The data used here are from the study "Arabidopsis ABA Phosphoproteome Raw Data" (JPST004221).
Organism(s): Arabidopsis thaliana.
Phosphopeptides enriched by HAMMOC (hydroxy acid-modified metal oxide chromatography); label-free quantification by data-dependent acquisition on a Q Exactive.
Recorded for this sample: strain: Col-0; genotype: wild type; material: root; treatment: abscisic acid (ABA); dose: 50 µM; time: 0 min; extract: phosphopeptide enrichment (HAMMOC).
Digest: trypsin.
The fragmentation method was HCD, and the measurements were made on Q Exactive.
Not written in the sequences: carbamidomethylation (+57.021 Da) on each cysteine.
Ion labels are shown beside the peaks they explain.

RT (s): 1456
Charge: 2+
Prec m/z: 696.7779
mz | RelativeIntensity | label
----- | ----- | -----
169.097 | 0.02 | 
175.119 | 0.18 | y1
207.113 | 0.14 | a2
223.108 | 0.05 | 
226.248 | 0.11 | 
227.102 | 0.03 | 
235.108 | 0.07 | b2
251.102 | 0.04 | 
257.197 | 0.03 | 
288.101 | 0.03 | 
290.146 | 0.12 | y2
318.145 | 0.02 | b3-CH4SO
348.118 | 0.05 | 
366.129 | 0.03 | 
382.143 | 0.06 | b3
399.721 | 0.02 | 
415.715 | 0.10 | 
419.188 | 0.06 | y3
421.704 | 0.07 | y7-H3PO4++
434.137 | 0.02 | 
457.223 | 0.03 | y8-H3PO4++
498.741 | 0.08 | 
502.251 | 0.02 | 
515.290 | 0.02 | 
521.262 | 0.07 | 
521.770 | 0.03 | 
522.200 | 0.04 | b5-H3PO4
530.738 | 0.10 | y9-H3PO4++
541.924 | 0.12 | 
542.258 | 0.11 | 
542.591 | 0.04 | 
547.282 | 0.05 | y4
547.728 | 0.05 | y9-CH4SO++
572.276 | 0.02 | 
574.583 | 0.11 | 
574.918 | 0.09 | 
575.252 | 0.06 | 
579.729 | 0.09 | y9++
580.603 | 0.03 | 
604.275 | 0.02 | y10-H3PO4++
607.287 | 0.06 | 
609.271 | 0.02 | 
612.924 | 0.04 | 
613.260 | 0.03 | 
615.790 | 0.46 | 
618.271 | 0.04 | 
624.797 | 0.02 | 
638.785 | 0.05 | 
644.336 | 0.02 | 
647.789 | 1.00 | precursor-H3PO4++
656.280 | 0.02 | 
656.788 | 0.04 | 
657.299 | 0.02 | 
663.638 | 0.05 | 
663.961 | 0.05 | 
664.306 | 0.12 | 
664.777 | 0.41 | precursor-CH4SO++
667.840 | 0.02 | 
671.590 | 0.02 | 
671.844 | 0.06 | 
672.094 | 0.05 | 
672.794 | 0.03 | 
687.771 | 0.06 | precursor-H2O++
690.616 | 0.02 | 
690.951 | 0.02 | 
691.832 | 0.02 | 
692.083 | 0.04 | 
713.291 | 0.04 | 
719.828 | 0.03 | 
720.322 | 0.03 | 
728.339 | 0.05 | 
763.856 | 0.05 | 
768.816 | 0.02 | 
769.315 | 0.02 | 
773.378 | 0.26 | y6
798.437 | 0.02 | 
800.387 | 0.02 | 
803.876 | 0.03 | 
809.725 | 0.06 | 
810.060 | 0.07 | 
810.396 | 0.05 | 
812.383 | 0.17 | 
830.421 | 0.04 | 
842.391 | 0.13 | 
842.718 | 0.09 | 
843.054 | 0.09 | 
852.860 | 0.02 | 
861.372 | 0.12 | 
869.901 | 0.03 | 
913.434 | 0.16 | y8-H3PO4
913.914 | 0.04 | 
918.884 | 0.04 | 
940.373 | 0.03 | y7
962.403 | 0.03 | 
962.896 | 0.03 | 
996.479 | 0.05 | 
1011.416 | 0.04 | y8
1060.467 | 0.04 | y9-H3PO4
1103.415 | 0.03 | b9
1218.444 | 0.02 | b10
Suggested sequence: SFM[Oxidation]AS[Phospho]PEKEDR [confident, 99%]
Mods: oxidation on M3 and phosphorylation on S5
Mass error: -1.1 ppm
Matched intensity: 44%
Backbone bonds with an ion: 8 of 10
Precursor neutral mass: 1391.541 Da
Residues whose order the peaks leave open: S1-F2, P6-E7